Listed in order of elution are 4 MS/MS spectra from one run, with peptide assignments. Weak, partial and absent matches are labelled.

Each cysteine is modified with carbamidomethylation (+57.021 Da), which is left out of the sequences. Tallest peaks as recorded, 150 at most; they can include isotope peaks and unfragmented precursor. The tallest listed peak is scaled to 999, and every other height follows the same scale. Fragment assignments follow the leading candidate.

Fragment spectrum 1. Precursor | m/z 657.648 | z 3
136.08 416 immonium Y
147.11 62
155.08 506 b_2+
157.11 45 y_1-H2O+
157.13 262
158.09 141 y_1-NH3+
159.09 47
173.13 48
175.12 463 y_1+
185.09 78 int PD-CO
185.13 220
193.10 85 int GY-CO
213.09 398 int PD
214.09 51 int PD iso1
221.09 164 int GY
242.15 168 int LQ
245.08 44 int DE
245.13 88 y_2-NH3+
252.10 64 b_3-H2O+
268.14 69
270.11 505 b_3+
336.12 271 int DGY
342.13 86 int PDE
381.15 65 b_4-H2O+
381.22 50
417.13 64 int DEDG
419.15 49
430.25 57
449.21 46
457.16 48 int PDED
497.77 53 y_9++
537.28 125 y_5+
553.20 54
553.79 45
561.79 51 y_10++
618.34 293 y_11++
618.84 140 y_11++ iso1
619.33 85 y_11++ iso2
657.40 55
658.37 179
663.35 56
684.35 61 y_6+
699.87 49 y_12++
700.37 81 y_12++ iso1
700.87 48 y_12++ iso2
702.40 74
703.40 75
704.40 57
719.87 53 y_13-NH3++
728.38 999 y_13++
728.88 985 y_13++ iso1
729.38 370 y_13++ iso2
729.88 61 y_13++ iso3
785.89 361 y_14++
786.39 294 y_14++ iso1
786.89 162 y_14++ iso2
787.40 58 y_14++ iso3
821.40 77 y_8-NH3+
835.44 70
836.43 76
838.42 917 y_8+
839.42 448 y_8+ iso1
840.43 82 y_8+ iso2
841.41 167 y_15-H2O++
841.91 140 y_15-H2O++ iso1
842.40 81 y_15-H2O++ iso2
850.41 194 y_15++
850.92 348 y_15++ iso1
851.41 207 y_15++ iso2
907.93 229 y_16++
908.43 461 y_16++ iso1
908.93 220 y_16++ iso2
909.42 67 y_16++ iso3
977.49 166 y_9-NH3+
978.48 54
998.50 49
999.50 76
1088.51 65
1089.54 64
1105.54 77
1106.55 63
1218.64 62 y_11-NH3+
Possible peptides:
#1 GPDEDGYLQRPGFGFASR via the M+2 peak (99%)
Measured neutral mass: 1969.922 Da (M+2 peak)

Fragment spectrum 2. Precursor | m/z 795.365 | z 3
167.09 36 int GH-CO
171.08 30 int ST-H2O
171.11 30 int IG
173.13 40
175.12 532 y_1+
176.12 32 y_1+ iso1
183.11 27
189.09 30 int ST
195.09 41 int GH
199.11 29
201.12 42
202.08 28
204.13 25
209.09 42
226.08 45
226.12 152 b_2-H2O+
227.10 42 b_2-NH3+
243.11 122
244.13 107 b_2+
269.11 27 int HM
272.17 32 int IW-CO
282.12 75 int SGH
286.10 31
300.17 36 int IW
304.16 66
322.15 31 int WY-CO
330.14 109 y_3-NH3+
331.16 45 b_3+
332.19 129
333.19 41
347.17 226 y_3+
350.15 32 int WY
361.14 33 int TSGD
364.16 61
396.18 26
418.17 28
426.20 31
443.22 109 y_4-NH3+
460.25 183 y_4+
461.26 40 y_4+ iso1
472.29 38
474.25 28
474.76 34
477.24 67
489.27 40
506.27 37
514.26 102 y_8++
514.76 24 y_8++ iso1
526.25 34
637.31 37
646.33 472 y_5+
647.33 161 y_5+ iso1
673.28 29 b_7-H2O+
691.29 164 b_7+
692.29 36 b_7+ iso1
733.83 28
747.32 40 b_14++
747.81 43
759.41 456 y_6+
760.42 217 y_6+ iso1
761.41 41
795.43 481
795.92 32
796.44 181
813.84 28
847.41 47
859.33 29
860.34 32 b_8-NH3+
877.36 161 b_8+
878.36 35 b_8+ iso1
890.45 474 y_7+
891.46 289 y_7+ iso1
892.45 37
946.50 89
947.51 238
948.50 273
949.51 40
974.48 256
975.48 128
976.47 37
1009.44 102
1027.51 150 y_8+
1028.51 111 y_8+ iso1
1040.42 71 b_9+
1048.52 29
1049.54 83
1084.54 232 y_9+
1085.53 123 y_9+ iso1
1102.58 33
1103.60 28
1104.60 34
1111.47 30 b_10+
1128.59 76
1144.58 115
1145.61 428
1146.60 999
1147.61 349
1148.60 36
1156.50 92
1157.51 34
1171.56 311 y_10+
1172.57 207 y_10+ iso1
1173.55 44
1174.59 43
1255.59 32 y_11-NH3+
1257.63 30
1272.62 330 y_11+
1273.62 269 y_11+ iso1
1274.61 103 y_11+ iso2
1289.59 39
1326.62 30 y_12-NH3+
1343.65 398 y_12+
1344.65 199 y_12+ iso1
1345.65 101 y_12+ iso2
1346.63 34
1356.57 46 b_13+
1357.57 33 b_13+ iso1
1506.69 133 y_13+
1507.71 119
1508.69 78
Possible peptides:
#1 KDSTSGDWYATSGHMIWIGDR via the M+1 peak (99%)
Measured neutral mass: 2383.073 Da (M+1 peak)

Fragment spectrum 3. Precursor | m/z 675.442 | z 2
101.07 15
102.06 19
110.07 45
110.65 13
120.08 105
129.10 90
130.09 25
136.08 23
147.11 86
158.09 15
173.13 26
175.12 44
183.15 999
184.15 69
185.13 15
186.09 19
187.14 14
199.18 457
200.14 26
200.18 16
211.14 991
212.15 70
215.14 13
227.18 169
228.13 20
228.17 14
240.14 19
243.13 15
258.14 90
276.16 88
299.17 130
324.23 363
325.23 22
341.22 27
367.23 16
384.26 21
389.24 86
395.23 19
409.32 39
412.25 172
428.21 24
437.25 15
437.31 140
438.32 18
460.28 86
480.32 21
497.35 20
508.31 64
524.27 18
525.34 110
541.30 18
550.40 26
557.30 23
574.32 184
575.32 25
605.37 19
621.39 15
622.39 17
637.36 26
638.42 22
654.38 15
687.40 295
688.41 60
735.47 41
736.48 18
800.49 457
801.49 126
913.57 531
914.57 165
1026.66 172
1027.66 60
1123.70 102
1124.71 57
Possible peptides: no peptide assigned
Measured neutral mass: 1348.869 Da

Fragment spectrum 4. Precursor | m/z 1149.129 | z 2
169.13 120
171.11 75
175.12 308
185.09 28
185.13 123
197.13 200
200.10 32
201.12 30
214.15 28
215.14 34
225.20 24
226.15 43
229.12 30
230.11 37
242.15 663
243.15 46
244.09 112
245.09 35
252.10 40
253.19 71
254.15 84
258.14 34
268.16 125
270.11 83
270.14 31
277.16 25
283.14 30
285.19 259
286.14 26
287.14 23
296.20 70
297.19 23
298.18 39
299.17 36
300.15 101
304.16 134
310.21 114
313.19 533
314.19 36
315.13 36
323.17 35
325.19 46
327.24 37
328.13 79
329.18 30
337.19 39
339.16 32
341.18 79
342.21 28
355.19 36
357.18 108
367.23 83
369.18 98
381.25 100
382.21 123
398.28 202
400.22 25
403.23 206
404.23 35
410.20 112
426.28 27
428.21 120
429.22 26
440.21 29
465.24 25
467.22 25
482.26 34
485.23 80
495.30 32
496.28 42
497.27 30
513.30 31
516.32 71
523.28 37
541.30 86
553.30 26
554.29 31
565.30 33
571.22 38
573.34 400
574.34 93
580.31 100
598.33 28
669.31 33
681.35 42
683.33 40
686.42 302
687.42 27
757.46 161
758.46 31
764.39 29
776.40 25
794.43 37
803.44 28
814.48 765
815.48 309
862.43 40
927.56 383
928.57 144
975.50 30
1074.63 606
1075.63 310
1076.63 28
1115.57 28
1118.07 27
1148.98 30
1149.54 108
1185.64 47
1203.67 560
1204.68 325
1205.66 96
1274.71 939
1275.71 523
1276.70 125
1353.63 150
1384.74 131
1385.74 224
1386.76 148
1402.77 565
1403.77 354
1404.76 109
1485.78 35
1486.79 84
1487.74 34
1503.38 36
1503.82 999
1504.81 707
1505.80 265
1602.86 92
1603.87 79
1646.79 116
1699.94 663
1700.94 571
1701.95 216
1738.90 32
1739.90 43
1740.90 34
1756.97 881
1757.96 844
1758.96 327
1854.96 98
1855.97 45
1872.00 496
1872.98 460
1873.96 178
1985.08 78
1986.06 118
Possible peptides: none found
Measured neutral mass: 2296.243 Da

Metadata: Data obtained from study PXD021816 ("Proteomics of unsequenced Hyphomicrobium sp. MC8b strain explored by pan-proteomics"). The sample originates from Hyphomicrobium sp. MC8b. Digest: trypsin. Tandem mass spectra were obtained on Q Exactive HF.